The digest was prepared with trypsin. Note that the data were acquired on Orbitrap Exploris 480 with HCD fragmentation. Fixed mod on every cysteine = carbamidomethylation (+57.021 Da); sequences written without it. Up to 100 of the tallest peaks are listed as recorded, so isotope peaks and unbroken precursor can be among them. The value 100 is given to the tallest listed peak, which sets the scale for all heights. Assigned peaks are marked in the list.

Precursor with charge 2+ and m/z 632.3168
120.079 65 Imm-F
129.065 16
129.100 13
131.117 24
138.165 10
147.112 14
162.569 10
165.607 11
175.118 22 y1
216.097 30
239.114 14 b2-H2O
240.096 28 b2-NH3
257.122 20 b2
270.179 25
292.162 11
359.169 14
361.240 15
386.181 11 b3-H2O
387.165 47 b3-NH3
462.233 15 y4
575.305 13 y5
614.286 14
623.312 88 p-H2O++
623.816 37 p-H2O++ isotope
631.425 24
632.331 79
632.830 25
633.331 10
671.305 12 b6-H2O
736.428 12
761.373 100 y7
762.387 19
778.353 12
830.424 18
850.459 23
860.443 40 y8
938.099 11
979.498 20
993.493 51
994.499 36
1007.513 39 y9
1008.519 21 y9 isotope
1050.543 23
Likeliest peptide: QQFVGELTGER [90%]
Modified residues: none; Monoisotopic mass: 1262.6255 Da; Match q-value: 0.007; Residues whose order the peaks leave open: G5-E6, T8-E10